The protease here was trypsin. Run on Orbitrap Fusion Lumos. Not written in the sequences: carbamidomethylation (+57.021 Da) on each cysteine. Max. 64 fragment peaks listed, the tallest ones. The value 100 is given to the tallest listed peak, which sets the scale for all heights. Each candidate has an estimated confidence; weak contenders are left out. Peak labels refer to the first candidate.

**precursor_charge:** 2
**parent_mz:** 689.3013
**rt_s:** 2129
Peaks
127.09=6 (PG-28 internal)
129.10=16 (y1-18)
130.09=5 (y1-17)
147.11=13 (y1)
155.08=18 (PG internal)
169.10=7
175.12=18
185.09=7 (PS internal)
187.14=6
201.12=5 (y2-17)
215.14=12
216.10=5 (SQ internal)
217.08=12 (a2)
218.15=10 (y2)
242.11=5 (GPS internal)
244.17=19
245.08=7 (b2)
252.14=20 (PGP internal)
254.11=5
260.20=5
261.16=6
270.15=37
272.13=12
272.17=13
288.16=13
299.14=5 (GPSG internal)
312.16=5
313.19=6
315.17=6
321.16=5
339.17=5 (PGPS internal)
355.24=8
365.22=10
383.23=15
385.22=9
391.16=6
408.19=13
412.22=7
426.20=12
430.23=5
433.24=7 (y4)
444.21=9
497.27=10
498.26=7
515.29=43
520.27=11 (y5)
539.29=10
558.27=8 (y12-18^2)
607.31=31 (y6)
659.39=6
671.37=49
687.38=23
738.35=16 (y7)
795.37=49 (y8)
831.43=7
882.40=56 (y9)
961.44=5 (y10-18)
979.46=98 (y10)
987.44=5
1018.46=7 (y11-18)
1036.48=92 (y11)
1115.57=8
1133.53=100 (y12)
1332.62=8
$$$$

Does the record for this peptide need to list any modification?
None to report.

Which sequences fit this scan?
DEPGPSGMSSSQAK - 99%

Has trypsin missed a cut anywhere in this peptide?
No missed sites.

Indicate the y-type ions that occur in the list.
y1, y2, y4, y5, y6, y7, y8, y9, y10, y11 and y12.